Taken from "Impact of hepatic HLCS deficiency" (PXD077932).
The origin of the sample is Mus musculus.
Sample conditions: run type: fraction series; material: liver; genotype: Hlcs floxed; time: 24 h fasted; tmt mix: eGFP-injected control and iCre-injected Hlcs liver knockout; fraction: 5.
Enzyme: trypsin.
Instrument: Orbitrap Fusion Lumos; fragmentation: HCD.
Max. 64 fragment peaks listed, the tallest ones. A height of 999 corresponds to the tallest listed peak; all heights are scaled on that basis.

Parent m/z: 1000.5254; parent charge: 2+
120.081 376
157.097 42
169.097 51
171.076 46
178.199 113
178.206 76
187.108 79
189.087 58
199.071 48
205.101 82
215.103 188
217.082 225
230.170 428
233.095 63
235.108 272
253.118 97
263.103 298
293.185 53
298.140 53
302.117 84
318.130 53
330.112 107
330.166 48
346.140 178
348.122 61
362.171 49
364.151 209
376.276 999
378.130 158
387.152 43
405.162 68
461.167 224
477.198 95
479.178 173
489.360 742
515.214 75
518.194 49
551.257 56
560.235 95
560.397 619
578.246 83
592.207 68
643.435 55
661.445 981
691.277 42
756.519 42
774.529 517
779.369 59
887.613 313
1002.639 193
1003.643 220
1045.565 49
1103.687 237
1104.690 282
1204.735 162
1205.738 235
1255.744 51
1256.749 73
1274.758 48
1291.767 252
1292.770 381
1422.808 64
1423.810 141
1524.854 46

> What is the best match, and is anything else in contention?
VDFDTMSTTDLLTALK(+229.16), probability 0.99

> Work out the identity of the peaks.
* 376.276 = y1
* 489.360 = y2
* 560.397 = y3
* 661.445 = y4
* 774.529 = y5
* 887.613 = y6
* 1002.639 = y7
* 1103.687 = y8
* 1204.735 = y9
* 1291.767 = y10
* 1422.808 = y11
* 215.103 = b2
* 362.171 = b3
* 477.198 = b4
* 578.246 = b5
* 643.435 = y4-H2O
* 756.519 = y5-H2O
* 560.235 = b5-H2O
* 691.277 = b6-H2O
* 187.108 = a2
* 171.076 = int(ST-H2O)
* 189.087 = int(ST)
* 199.071 = int(DT-H2O)
* 205.101 = int(TM-CO)
* 217.082 = int(DT)
* 233.095 = int(TM)
* 235.108 = int(DF-CO)
* 263.103 = int(DF)
* 318.130 = int(TTD)
* 330.112 = int(DTM-H2O)
* 330.166 = int(TDL)
* 346.140 = int(FDT-H2O)
* 348.122 = int(DTM)
* 364.151 = int(FDT)
* 378.130 = int(DFD)
* 405.162 = int(STTD)
* 479.178 = int(DFDT)
* 120.081 = imm. F
* 230.170 = whole tag
* 1003.643 = y7 13C
* 1104.690 = y8 13C
* 1205.738 = y9 13C
* 1292.770 = y10 13C

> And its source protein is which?
UDP-glucuronosyltransferase (Ugt2b1, Q8R084), residues 416 to 431.